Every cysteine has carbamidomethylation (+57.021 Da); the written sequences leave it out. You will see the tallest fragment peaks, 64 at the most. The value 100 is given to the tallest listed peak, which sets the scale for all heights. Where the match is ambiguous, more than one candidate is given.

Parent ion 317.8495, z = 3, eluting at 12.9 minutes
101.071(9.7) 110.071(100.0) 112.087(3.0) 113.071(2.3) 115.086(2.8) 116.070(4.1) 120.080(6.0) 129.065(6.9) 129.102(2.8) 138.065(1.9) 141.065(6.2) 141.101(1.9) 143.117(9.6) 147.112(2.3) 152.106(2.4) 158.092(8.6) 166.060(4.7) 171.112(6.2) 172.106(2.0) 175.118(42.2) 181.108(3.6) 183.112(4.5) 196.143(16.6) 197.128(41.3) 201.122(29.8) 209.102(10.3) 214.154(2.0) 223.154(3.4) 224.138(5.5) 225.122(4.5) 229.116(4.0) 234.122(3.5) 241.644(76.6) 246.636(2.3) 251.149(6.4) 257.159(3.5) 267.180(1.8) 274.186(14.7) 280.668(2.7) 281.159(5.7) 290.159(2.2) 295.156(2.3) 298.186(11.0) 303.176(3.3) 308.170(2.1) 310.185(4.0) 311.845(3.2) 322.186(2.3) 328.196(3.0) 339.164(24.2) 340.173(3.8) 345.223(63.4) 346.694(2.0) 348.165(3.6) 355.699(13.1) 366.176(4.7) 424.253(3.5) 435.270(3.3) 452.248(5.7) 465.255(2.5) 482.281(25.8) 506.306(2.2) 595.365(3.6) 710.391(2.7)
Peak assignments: a1 (101.071), immonium H (110.071), immonium R-NH3 (112.087), int. AV-CO (143.117), y1-NH3 (158.092), int. AV (171.112), y1 (175.118), int. HA-CO (181.108), int. LD-CO (201.122), int. HA (209.102), a2 (214.154), int. LH-CO (223.154), b2-H2O (224.138), b2-NH3 (225.122), int. LD (229.116), y4 2+ (241.644), int. LH (251.149), y2-NH3 (257.159), y2 (274.186), b5-H2O 2+ (295.156), y5 2+ (298.186), int. HAV (308.170), parent-H2O 3+ (311.845), int. LHA (322.186), y3-NH3 (328.196), b3-H2O (339.164), y3 (345.223), y6-H2O 2+ (346.694), y6 2+ (355.699), int. DLH (366.176), b4-H2O (452.248), y4-NH3 (465.255), y4 (482.281), y5 (595.365), y6 (710.391)
Putative peptide: QLDLHAVR (very high, 99%)
Modified residues: none
Theoretical neutral mass: 950.5298 Da
Matched intensity: 77%
Bond coverage: 6 of 7
Precursor neutral mass: 950.527 Da
Order not fixed by the main ion series: Q1-L2

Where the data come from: Digestion enzyme: trypsin. The fragmentation method was HCD, and the measurements were made on Q Exactive HF.